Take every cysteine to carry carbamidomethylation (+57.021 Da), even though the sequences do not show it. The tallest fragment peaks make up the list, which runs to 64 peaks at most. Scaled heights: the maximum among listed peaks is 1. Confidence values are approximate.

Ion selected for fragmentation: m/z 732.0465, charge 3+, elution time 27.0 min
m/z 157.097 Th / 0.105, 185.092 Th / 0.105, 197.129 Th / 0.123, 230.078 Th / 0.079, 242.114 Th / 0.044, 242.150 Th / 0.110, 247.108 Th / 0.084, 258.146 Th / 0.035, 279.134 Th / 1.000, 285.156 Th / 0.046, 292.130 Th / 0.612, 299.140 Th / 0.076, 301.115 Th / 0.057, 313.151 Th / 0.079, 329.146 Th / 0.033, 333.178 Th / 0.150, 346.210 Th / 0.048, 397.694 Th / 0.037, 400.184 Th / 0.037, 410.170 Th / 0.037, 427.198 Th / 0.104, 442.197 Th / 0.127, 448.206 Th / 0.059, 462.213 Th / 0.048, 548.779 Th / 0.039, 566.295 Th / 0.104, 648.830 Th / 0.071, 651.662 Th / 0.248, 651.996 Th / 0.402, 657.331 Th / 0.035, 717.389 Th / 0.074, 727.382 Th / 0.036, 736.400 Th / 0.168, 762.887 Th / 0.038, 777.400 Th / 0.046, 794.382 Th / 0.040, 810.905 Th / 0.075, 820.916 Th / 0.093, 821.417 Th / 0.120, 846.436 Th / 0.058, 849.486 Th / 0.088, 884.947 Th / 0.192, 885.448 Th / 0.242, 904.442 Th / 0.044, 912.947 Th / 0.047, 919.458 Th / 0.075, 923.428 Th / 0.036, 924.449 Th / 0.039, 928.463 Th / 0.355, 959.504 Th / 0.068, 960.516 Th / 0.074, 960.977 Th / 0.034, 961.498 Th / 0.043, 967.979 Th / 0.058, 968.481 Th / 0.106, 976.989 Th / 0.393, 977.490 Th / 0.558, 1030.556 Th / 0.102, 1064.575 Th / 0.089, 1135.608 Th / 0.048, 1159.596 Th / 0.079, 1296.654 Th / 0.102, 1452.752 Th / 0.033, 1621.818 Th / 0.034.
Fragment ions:
y19^2 13C: 977.490
y19^3 13C: 651.996
y19^2: 976.989
y18^2: 928.463
y19^3: 651.662
y17^2 13C: 885.448
y17^2: 884.947
y3: 333.178
y15^2 13C: 821.417
b3: 242.150
y19-NH3^2: 968.481
y9: 1030.556
y11: 1296.654
y15^2: 820.916
internal PSGA: 313.151
y10: 1159.596
y18-H2O^2: 919.458
y6: 717.389
y11^2: 648.830
y4: 448.206
y7: 846.436
y19-H2O^2: 967.979
y14^2: 777.400
internal PSG: 242.114
internal PSGAS: 400.184
y2-H2O: 258.146
y13: 1452.752
Ranked matches:
#1 AAVPSGASTGVHEALELRDGEK 0.99
Formula: C92H152N28O34
Calculated monoisotopic mass: 2193.1026 Da
Error: +6.9 ppm
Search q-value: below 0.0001
Observed mass: 2193.118 Da
Stretches of unproven order: A1-V3, G6-A7, G10-V11, A14-L15, L17-R18, G20-K22

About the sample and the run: The protease used was trypsin. Which instrument? Q Exactive HF.